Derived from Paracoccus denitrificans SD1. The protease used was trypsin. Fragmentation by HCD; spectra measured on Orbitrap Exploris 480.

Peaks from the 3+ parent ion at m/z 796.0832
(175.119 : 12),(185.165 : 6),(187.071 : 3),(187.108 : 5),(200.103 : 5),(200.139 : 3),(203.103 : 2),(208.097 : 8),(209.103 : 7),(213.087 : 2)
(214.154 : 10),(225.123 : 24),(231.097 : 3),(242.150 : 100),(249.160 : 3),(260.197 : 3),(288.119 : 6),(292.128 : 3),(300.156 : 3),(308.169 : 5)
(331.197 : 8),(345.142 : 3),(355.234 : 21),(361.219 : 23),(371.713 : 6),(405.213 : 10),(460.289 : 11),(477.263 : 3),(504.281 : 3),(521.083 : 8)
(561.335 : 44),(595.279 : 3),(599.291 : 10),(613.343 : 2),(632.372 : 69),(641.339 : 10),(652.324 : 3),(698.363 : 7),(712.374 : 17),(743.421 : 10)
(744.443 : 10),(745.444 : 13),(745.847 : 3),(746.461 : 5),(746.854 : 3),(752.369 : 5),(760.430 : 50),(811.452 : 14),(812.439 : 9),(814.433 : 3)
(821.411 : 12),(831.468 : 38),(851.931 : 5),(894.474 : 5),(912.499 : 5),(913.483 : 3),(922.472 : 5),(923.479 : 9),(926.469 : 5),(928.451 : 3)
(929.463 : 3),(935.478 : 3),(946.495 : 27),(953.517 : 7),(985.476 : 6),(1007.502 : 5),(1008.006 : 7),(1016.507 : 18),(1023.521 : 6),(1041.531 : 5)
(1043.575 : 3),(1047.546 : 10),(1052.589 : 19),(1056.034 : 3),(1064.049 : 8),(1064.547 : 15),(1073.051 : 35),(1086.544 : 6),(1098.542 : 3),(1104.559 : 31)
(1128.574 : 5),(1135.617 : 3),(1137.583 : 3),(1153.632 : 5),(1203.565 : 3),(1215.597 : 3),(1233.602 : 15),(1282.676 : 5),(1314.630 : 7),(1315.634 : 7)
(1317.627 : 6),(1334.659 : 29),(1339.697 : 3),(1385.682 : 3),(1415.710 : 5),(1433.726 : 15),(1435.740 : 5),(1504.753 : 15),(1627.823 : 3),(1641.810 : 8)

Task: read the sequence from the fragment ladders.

The neutral mass calculated from the precursor m/z 796.0832 and charge 3+ is 2385.228 Da.

For the y series, read from the C-terminus and start from water plus a proton (19.018):
y1 175.119: +156.101 = R
y3 361.219: +186.100 = a mass that would fit S + V
y4 460.289: +99.070 = V
y5 561.335: +101.046 = T
y6 632.372: +71.037 = A
y7 760.430: +128.058 = Q
y8 831.468: +71.038 = A
y9 946.495: +115.027 = D
y10 1047.546: +101.051 = T
y11 1104.559: +57.013 = G
y12 1233.602: +129.043 = E
y13 1334.659: +101.057 = T
y14 1433.726: +99.067 = V
y15 1504.753: +71.027 = A
y16 1641.810: +137.057 = H
How far from the last y ion to MH+? 744.43 = a stretch of undetermined residues

b ladder as read from the N-terminus, with a proton (1.007) as the base:
b2 242.150: +241.143 = a mass that would fit L/I + Q
b3 355.234: +113.084 = L/I
b? 953.517: +598.283 = a stretch of undetermined residues
b? 1052.589: +99.072 = V
b? 1153.632: +101.043 = T
b? 1282.676: +129.044 = E
b? 1339.697: +57.021 = G

From b 355.234, y 1641.810 and the neutral mass: 390.20 = a stretch of undetermined residues

Together the steps give <gap 241.143>L<gap 390.20>HAVTEGTDAQATV<gap 186.100>R, with each open stretch written as its mass. L = Leu or Ile.

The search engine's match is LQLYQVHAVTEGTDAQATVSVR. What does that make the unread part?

LQ accounts for the 241.143 gap (calc. 241.143).
YQV accounts for the 390.20 gap (calc. 390.190).
SV accounts for the 186.100 gap (calc. 186.100).
Total: 2385.229 Da calculated, 2385.228 Da from the precursor.

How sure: 99%
Peak assignments:
* 242.150 = b_2
* 632.372 = y_6
* 760.430 = y_7
* 561.335 = y_5
* 831.468 = y_8
* 1073.051 = y_20(2+)
* 1104.559 = y_11
* 1334.659 = y_13
* 946.495 = y_9
* 225.123 = b_2-17
* 361.219 = y_3
* 355.234 = b_3
* 1052.589 = b_9
* 1016.507 = y_19(2+)
* 1064.547 = y_20-17(2+)
* 1433.726 = y_14
* 1233.602 = y_12
* 1504.753 = y_15
* 821.411 = y_16(2+)
* 175.119 = y_1
* 460.289 = y_4
* 405.213 = QLY internal
* 1047.546 = y_10
* 214.154 = a_2
* 1641.810 = y_16
* 1064.049 = y_20-18(2+)
* 953.517 = b_8
* 1008.006 = y_19-18(2+) isotope
* 209.103 = HA internal
* 1086.544 = y_11-18
* 1317.627 = y_13-17
* 288.119 = TEG internal
* 371.713 = y_7-18(2+)
* 1282.676 = b_11
* 1153.632 = b_10
* 308.169 = VHA internal
* 1128.574 = y_21-17(2+)
* 1007.502 = y_19-18(2+)
* 200.103 = AQ internal
* 926.469 = y_18-17(2+)
* 187.108 = VS internal
* 1415.710 = y_14-18
* 231.097 = TE internal
* 814.433 = y_8-17
* 1215.597 = y_12-18
* 477.263 = b_8(2+)
* 929.463 = y_9-17
* 292.128 = YQ internal
* 504.281 = LYQV internal
* 187.071 = EG internal
* 345.142 = GTDA internal
* 1339.697 = b_12
* 1135.617 = b_10-18
* 203.103 = TE-28 internal
* 213.087 = TE-18 internal